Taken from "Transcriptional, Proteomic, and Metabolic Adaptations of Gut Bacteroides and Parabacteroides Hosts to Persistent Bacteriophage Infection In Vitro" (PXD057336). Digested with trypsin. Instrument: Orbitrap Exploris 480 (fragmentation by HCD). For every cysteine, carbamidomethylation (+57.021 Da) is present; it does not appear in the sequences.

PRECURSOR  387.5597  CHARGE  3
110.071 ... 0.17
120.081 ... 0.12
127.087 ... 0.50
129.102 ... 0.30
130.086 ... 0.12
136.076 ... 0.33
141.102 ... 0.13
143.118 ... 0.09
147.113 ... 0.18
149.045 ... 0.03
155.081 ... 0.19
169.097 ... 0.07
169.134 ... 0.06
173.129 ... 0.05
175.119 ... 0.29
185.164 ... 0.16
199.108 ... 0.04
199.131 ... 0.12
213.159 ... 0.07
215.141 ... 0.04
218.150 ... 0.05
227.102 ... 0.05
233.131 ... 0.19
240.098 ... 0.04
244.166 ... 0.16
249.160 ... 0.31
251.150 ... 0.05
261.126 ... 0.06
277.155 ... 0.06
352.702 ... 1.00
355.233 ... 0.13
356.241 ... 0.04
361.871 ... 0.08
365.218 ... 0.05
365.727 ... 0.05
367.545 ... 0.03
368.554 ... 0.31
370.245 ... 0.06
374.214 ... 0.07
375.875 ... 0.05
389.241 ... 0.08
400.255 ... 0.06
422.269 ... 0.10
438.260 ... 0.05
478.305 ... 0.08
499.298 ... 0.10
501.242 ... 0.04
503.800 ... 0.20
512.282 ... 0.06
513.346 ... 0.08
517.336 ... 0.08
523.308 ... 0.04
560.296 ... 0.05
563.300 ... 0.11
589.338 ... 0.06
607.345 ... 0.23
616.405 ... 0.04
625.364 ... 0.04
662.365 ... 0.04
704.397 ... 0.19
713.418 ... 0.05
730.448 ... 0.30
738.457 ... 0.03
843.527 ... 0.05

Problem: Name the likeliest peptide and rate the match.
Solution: GPYINVKLEK
Probability: 99%
Lower-ranked matches: none in contention

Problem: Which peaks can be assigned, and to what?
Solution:
ion	m/z
a2+	127.087
immonium Y	136.076
y9+++	368.554
y6+	730.448
y1-H2O+	129.102
y8++	503.800
b2+	155.081
y1+	147.113
y1-NH3+	130.086
y7++	422.269
y4+	517.336
y3+	389.241
y6-NH3+	713.418
y6++	365.727
y7+	843.527
y5+	616.405
Probably mixed in: APELFAK (2+), giving b2+ 169.097, y2+ 218.150, y3+ 365.218, y4+ 478.305, y5+ 607.345, y6+ 704.397